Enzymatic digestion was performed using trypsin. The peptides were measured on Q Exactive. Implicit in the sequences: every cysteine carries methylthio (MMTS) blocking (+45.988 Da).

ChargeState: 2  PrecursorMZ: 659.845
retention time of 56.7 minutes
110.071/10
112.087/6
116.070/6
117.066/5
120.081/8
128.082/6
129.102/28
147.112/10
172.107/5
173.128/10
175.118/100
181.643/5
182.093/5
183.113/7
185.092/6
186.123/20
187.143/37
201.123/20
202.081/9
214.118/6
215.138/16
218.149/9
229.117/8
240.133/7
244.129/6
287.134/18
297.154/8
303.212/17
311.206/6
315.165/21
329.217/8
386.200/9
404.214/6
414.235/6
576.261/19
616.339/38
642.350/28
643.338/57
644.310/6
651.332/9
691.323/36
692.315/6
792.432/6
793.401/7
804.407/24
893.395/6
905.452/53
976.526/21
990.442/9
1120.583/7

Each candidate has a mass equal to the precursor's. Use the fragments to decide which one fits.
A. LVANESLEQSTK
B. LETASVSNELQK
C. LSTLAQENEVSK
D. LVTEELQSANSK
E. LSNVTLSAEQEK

Result: E, LSNVTLSAEQEK.

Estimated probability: 0.99
What each peak is: y8 = 905.452, y6 = 691.323, y1-H2O = 129.102, y7 = 804.407, b3 = 315.165, b2 = 201.123, y1 = 147.112, a2 = 173.128, y3-H2O = 386.200, prec-NH3 2+ = 651.332, b3-H2O = 297.154, b2-H2O = 183.113, b4 = 414.235, y3 = 404.214